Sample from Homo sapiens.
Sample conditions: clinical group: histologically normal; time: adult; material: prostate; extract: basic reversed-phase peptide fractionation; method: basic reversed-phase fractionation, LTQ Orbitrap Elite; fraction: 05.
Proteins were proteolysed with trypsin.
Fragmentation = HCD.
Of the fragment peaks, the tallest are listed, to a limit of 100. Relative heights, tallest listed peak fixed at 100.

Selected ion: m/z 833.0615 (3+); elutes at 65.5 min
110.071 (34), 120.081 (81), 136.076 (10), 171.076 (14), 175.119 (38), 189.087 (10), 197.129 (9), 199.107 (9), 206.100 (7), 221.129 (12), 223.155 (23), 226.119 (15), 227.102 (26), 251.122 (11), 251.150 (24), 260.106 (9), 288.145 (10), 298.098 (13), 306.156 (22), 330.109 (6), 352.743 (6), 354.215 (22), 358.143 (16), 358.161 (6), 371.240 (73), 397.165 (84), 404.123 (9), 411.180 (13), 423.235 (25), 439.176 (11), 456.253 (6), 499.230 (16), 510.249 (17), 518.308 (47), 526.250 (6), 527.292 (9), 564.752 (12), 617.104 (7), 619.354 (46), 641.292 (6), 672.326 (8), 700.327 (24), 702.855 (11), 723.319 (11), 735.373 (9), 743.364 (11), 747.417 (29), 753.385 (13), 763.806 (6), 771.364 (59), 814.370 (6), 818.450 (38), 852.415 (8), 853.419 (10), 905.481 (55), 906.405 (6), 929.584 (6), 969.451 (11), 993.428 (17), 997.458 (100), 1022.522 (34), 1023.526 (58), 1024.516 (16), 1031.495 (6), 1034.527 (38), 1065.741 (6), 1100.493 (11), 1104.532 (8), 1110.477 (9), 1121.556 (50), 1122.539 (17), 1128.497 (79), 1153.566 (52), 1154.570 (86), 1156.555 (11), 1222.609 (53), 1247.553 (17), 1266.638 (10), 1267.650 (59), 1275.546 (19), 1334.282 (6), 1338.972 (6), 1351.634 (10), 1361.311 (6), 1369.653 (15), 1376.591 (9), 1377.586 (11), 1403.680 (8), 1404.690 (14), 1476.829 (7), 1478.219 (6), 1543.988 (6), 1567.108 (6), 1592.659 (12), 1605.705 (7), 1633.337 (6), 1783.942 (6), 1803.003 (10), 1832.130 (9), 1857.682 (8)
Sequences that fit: {"EDLRGEAPEMFTSESAQTFPVR": "confident, 99%"}
Monoisotopic mass: 2496.1591 Da; Explained intensity: 49%; Bond coverage: 15 of 21; Species: Homo sapiens; Observed mass: 2496.163 Da
Identified fragments: 120.081: immonium F; 171.076: TS-H2O internal; 175.119: y(1); 189.087: TS internal; 197.129: PV internal; 199.107: PE-CO internal; 227.102: PE internal; 354.215: y(3)-NH3; 358.143: PEM internal; 358.161: b(3); 371.240: y(3); 456.253: LRGE internal; 499.230: b(9)²⁺; 518.308: y(4); 564.752: b(10)²⁺; 619.354: y(5); 672.326: a(6); 700.327: b(6); 723.319: b(13)-H2O²⁺; 743.364: a(7); 747.417: y(6); 771.364: b(7); 818.450: y(7); 905.481: y(8); 997.458: b(9); 1034.527: y(9); 1104.532: y(10)-NH3; 1110.477: b(10)-H2O; 1121.556: y(10); 1128.497: b(10); 1222.609: y(11); 1369.653: y(12)